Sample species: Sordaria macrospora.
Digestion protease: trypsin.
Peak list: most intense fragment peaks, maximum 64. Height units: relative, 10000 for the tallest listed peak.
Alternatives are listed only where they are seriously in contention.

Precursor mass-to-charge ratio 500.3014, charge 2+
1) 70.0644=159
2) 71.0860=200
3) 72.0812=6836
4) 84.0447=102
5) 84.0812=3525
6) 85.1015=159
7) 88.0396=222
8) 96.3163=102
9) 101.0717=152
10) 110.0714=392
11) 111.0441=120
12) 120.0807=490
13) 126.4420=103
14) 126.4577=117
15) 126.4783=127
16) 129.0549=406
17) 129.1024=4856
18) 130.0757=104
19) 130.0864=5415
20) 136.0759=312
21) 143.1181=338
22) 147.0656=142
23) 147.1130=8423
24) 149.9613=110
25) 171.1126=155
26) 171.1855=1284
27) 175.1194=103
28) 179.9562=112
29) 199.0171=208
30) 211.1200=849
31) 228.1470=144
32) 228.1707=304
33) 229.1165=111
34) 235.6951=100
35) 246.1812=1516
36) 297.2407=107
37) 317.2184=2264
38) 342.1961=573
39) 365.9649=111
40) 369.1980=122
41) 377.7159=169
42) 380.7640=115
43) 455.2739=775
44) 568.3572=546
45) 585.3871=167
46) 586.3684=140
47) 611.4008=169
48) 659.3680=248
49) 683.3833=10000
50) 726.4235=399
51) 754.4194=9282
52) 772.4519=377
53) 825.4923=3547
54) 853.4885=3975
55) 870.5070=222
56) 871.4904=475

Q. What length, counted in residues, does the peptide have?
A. It contains 9 residues.

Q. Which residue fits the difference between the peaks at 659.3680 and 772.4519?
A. The interval measures 113.0839 and matches leucine or isoleucine (L/I), residue mass 113.0841.

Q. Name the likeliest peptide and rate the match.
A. ARLNLDAVK
Estimated probability: 0.99
Also possible: -

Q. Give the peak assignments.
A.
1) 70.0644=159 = unassigned
2) 71.0860=200 = unassigned
3) 72.0812=6836 = immonium V
4) 84.0447=102 = unassigned
5) 84.0812=3525 = immonium K-NH3
6) 85.1015=159 = unassigned
7) 88.0396=222 = immonium D
8) 96.3163=102 = unassigned
9) 101.0717=152 = unassigned
10) 110.0714=392 = unassigned
11) 111.0441=120 = unassigned
12) 120.0807=490 = unassigned
13) 126.4420=103 = unassigned
14) 126.4577=117 = unassigned
15) 126.4783=127 = unassigned
16) 129.0549=406 = unassigned
17) 129.1024=4856 = y1-H2O
18) 130.0757=104 = unassigned
19) 130.0864=5415 = y1-NH3
20) 136.0759=312 = unassigned
21) 143.1181=338 = internal AV-CO
22) 147.0656=142 = unassigned
23) 147.1130=8423 = y1
24) 149.9613=110 = unassigned
25) 171.1126=155 = internal AV
26) 171.1855=1284 = unassigned
27) 175.1194=103 = unassigned
28) 179.9562=112 = unassigned
29) 199.0171=208 = unassigned
30) 211.1200=849 = b2-NH3
31) 228.1470=144 = b2
32) 228.1707=304 = y2-H2O
33) 229.1165=111 = internal LD
34) 235.6951=100 = unassigned
35) 246.1812=1516 = y2
36) 297.2407=107 = unassigned
37) 317.2184=2264 = y3
38) 342.1961=573 = b6^2
39) 365.9649=111 = unassigned
40) 369.1980=122 = b7-NH3^2
41) 377.7159=169 = b7^2
42) 380.7640=115 = unassigned
43) 455.2739=775 = b4
44) 568.3572=546 = b5
45) 585.3871=167 = unassigned
46) 586.3684=140 = unassigned
47) 611.4008=169 = unassigned
48) 659.3680=248 = y6
49) 683.3833=10000 = b6
50) 726.4235=399 = a7
51) 754.4194=9282 = b7
52) 772.4519=377 = y7
53) 825.4923=3547 = a8
54) 853.4885=3975 = b8
55) 870.5070=222 = unassigned
56) 871.4904=475 = unassigned

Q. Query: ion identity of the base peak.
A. The ion b6 gives the peak at m/z 683.3833; it corresponds to the first 6 residues (ARLNLD), charge 1+.

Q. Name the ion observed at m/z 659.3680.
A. Peak m/z 659.3680 -> y6: the last 6 residues (NLDAVK), charge 1+.